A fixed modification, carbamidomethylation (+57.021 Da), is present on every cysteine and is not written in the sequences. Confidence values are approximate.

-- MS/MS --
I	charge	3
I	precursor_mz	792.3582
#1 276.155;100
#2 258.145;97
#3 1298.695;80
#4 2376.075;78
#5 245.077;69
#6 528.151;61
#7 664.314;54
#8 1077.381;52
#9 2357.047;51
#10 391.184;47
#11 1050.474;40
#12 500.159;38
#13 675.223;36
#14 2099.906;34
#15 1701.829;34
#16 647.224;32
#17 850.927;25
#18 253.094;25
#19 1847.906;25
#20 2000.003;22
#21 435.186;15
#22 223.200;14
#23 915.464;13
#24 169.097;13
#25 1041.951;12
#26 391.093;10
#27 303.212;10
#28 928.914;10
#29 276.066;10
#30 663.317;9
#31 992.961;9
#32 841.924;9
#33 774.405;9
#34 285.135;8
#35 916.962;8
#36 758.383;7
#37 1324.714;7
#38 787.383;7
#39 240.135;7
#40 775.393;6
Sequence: CDDHFWTDHLREMLKDEK - highly likely
Explained intensity: 71% | Bonds covered: 8 of 17 | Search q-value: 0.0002 | Protein match: Peptide chain release factor subunit 1 (prf, A0A060HNE3) | Residues: 132-149 | Order not shown by the fragments: C1-D2, W6-D8, H9-L14, E17-K18
Fragment matches: 245.077 internal-DE, 253.094 internal-DH, 258.145 y2-H2O, 276.066 b2, 276.155 y2, 285.135 internal-HF, 391.093 b3, 391.184 y3, 500.159 a4, 528.151 b4, 647.224 a5, 675.223 b5, 841.924 y13-H2O²⁺, 850.927 y13²⁺, 915.464 y14-H2O²⁺, 928.914 b14²⁺, 992.961 b15²⁺, 1041.951 b16-NH3²⁺, 1050.474 b16²⁺, 1077.381 b8, 1298.695 y10, 1847.906 y14, 2099.906 b16

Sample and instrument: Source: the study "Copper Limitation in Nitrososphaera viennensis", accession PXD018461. The sample analysed here came from Nitrososphaera viennensis EN76. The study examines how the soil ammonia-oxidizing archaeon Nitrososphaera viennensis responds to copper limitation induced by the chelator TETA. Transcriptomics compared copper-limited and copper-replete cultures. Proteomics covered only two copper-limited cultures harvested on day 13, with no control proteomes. The peptides result from digestion with trypsin. The spectra were recorded on Q Exactive Plus. Fragment m/z values are singly charged equivalents where a charge could be assigned, and as recorded otherwise.